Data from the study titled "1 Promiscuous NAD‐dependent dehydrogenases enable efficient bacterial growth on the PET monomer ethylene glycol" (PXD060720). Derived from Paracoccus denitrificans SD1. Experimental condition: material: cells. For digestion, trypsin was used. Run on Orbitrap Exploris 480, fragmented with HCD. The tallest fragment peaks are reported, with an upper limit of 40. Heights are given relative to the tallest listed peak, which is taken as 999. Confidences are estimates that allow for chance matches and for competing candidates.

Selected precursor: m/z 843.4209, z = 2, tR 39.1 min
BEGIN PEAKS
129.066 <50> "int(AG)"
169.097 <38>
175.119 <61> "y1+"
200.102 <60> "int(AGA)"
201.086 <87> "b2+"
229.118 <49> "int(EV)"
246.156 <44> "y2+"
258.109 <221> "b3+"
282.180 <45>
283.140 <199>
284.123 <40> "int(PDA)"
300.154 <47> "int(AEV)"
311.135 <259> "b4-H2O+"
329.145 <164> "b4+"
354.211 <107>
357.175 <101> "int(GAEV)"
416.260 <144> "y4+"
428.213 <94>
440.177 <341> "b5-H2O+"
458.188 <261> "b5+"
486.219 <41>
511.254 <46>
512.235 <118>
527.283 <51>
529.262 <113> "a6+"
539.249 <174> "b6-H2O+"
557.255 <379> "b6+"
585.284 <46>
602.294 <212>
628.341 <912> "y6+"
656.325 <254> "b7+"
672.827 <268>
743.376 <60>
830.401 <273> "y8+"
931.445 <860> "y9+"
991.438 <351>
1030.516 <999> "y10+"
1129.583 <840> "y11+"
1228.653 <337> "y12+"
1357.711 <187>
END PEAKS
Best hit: EAGAEVVVTSDPDAVAR (very high)
Modified residues: none; Calculated mass: 1684.8268 Da; Mass error: +0.3 ppm; Share of listed intensity explained: 79%; Neutral mass: 1684.827 Da; Order not fixed by the main ion series: E1-A2, S10-D11, P12-D13, A14-V15